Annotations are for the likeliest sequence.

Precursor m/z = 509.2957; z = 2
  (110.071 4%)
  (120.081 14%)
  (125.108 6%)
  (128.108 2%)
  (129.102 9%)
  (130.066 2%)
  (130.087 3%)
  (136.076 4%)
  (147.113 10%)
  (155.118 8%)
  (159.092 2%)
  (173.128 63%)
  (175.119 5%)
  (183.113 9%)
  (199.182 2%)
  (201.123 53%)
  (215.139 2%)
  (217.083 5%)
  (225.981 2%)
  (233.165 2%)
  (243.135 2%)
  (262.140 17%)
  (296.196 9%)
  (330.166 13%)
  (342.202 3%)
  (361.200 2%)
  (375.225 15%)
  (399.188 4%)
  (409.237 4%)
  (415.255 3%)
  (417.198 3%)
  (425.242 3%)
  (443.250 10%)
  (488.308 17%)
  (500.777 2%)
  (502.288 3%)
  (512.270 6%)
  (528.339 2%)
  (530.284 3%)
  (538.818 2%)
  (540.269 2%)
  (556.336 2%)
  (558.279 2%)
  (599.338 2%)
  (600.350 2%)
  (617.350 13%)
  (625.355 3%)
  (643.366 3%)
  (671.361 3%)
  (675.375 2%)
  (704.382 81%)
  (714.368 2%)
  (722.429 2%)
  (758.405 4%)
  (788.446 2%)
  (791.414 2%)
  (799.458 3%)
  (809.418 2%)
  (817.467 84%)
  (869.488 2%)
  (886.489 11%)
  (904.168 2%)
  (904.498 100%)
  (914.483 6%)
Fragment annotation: y1 (147.113); y2 (262.140); y3 (375.225); y4 (488.308); y5 (617.350); y6 (704.382); y7 (817.467); y7 2+ (409.237); y8 (904.498); b2 (201.123); b5 (530.284); b6 (643.366); y1-H2O (129.102); y1-NH3 (130.087); y5-H2O (599.338); y7-H2O (799.458); y8-H2O (886.489); b2-H2O (183.113); b3-H2O (296.196); b5-H2O (512.270); b6-H2O (625.355); a2 (173.128); a5 (502.288); p-NH3 2+ (500.777); int(EL-CO) (215.139); int(SE) (217.083); int(EL) (243.135); int(LSE) (330.166); int(LLD) (342.202); int(SLSE) (417.198); int(LSEL) (443.250)
Proposed peptide: LSLSELLDK
P(correct): 99%
Not ruled out: none in contention
Modifications: none
Elemental formula: C45H80N10O16
Error: +1.4 ppm
Matched intensity: 84%
Cleavages seen: 8 of 8
Precursor neutral mass: 1016.577 Da

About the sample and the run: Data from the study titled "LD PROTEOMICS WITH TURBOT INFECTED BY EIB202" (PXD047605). The sample originates from Scophthalmus maximus. Experimental condition: material: liver lipid droplets; time: 48 hours post-injection; treatment: PBS injection (control). Enzyme: trypsin. Acquired on Q Exactive HF with HCD.